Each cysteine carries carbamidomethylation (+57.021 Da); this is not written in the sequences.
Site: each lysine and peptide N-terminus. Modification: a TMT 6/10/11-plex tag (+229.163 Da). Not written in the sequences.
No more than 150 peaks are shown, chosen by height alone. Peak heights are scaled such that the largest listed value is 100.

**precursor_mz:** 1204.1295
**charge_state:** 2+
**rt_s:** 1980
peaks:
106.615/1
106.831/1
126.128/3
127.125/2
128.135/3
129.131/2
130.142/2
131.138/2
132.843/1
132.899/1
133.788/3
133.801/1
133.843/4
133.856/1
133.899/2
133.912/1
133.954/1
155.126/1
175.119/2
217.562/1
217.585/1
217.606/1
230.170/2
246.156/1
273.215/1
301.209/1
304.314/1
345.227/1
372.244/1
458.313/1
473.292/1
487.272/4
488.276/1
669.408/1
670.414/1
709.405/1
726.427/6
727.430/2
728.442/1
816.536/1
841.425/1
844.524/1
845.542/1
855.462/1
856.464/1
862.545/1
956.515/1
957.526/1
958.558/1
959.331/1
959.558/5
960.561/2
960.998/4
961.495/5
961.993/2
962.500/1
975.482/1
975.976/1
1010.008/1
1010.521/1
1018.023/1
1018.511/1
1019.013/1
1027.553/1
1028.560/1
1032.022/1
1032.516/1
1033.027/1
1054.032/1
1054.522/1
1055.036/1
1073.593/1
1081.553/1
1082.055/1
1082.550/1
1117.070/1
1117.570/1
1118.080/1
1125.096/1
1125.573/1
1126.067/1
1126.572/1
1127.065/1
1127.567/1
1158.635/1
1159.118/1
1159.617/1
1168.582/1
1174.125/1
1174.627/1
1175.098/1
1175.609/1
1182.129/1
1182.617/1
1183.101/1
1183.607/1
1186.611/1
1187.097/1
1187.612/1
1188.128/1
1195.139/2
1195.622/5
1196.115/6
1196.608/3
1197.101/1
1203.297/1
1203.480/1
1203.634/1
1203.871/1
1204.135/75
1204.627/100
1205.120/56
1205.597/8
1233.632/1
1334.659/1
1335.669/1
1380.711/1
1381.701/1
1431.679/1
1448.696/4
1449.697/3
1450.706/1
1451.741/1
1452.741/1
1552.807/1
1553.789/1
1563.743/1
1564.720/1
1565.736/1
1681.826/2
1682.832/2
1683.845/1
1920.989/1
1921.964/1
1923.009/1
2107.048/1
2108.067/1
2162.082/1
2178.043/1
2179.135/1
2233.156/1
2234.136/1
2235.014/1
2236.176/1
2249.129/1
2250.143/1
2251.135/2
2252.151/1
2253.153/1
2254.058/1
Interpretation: AADKDNCFATEGPNLVAR
ID confidence: confident
Calculated monoisotopic mass: 2406.2367 Da
Bond coverage: 16 of 17
Protein: Albumin (Alb, P02770)
Protein positions: 585-602
Residues whose order the peaks leave open: P13-N14
Explained peaks:
reporter ion: 126.128
reporter ion: 127.125
reporter ion: 128.135
reporter ion: 129.131
reporter ion: 130.142
reporter ion: 131.138
y1: 175.119
tag ion: 230.170
y2: 246.156
a1: 273.215
b1: 301.209
y3: 345.227
b2: 372.244
y4: 458.313
internal-DK: 473.292
b3: 487.272
b3 M+1: 488.276
y6: 669.408
y6 M+1: 670.414
y7-NH3: 709.405
y7: 726.427
y7 M+1: 727.430
a4: 816.536
b11^2: 841.425
b4: 844.524
y8: 855.462
y8 M+1: 856.464
y9: 956.515
y9 M+1: 957.526
b5: 959.558
b5 M+1: 960.561
y15^2: 960.998
y15^2 M+1: 961.495
y15^2 M+2: 961.993
y15^2 M+3: 962.500
b14^2: 975.482
b14^2 M+1: 975.976
y16-NH3^2: 1010.008
y16^2: 1018.511
y16^2 M+1: 1019.013
y10: 1027.553
y10 M+1: 1028.560
b15^2: 1032.022
b15^2 M+1: 1032.516
y17^2: 1054.032
b6: 1073.593
b16^2: 1081.553
b16^2 M+1: 1082.055
b16^2 M+2: 1082.550
b17^2: 1117.070
b17^2 M+1: 1117.570
b17^2 M+2: 1118.080
y11: 1174.627
prec-H2O^2: 1195.139
prec-NH3^2: 1195.622
prec-NH3^2 M+1: 1196.115
prec-NH3^2 M+2: 1196.608
prec-NH3^2 M+3: 1197.101
prec^2: 1204.135
prec^2 M+1: 1204.627
prec^2 M+2: 1205.120
b7: 1233.632
y12: 1334.659
y12 M+1: 1335.669
b8: 1380.711
y13-NH3: 1431.679
y13: 1448.696
y13 M+1: 1449.697
y13 M+2: 1450.706
b9: 1451.741
b9 M+1: 1452.741
b10: 1552.807
y14: 1563.743
b11: 1681.826
b11 M+1: 1682.832
b11 M+2: 1683.845
y15: 1920.989
y17: 2107.048
y17 M+1: 2108.067
b16: 2162.082
b17: 2233.156

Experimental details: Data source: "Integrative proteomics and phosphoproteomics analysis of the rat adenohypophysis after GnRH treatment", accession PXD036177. This sample is of Rattus norvegicus origin. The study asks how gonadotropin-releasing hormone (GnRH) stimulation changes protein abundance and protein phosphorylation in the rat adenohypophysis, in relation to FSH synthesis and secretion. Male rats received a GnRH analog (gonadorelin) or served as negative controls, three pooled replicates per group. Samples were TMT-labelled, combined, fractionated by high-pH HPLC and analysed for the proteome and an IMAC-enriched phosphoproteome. Adenohypophysis lysed in 8 M urea, reduced, alkylated, trypsin digested, TMT labelled, high-pH reverse-phase fractionated, IMAC phosphopeptide enrichment; EASY-nLC 1200 nanoLC coupled to Q Exactive HF-X, DDA, MaxQuant. Sample details: material: adenohypophysis; multiplexed conditions: negative control and GnRH (gonadorelin) treated. Digested with trypsin. Ions fragmented via HCD.